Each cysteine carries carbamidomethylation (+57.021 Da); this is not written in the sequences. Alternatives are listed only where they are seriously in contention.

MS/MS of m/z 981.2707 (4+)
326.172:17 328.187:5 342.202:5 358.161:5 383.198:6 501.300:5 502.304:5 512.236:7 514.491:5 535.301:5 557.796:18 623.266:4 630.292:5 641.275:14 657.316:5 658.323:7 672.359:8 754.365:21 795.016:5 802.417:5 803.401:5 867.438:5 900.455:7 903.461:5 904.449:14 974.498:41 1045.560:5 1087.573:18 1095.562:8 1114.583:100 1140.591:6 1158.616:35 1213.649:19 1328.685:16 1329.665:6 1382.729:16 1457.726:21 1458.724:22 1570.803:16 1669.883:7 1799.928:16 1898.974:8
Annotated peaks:
mz,ion
535.301,y4
672.359,y5 +H
803.401,y6 +M
904.449,y7 +T
1114.583,y9 +PL
557.796,y9++
1213.649,y10 +V
1328.685,y11 +D
1457.726,y12 +E
1570.803,y13 +L
1669.883,y14 +V
1382.729,y24++
501.300,b5
802.417,b7 +WD
903.461,b8 +T
974.498,b9 +A
1087.573,b10 +I
1158.616,b11 +A
326.172,int(PLD)
328.187,int(VEV)
342.202,int(IVE)
358.161,int(LED)
512.236,int(PLDGE)
1458.724,y12 M+1
Match: KTVTAWDTAIAPLDGEELIVEVLEDVPLTMHNFVR - 90%
Modified residues: none
Elemental formula: C177H281N43O55S
Error: +7.7 ppm
Bond coverage: 16 of 34
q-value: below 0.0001
Source protein: Serine/threonine-protein kinase A-Raf (Araf, P04627)
Protein's organism: Mus musculus
Neutral mass: 3921.054 Da

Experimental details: The sample derives from Mus musculus. enzyme=trypsin. The spectra were recorded on Q Exactive.